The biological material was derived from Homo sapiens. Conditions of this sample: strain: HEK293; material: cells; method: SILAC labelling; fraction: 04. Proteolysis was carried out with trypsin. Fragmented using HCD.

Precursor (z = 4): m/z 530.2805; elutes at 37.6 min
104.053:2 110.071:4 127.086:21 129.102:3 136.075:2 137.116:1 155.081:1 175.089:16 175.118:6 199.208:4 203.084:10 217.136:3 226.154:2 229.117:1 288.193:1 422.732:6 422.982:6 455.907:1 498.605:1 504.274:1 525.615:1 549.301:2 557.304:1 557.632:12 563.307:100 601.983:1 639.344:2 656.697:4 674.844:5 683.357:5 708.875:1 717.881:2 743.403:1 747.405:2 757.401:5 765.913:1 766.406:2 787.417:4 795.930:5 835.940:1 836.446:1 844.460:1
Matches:
1. AMLDPPKPSRGPWRQPER (90%)
Modifications: none
Molecular formula: C93H148N30O25S
Calculated monoisotopic mass: 2117.0953 Da
Explained intensity: 74%
Measured neutral mass: 2117.093 Da
Ion assignments:
104.05,Imm-M
127.09,int GP-CO
155.08,int GP
175.09,a2
175.12,y1
203.08,b2
226.15,int PK
229.12,int LD
455.91,y11+++
498.61,y12+++
563.31,y14+++
639.34,y16+++
674.84,y11-NH3++
683.36,y11++
747.41,y12++
787.42,y13-NH3++
795.93,y13++
835.94,y14-NH3++
836.45,y14-NH3++ iso1
844.46,y14++